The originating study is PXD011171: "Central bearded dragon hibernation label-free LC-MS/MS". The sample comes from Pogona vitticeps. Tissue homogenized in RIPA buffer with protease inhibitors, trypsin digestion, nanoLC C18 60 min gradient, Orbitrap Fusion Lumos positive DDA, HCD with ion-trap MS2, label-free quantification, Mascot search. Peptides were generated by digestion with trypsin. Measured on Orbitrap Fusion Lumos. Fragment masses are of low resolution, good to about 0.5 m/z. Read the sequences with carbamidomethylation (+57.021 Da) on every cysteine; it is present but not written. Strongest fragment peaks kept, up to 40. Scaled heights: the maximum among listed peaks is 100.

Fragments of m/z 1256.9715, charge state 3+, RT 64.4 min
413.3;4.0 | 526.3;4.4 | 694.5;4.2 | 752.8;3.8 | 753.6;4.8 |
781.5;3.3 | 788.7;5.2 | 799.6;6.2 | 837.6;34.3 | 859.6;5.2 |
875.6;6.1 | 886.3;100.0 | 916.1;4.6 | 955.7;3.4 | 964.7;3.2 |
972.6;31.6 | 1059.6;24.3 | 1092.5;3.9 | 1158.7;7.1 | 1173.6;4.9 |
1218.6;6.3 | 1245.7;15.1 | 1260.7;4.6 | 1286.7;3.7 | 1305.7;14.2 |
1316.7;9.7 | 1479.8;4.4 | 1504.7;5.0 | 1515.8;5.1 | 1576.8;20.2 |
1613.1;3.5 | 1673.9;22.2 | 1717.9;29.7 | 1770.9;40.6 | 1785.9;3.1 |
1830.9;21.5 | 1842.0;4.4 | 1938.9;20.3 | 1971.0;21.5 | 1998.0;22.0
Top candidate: AAAPFSPTRSMTSPLSDLPAPPPYASVSPPPETLYR, probability 90%
Theoretical neutral mass: 3767.8869 Da
Precursor mass error: +1.5 ppm
Explained intensity: 80%
Bonds covered: 17 of 35
Protein's organism: Pogona vitticeps
Identified fragments: 837.6 [y15^2+], 859.6 [b17^2+], 875.6 [y7], 886.3 [y16^2+], 916.1 [b18^2+], 964.7 [b19^2+], 972.6 [y8], 1059.6 [y9], 1158.7 [y10], 1218.6 [b12], 1245.7 [y11], 1305.7 [b13], 1316.7 [y12], 1479.8 [y13], 1515.8 [b15], 1576.8 [y14], 1613.1 [y30^2+], 1673.9 [y15], 1717.9 [b17], 1770.9 [y16], 1830.9 [b18], 1842.0 [y17], 1938.9 [y18]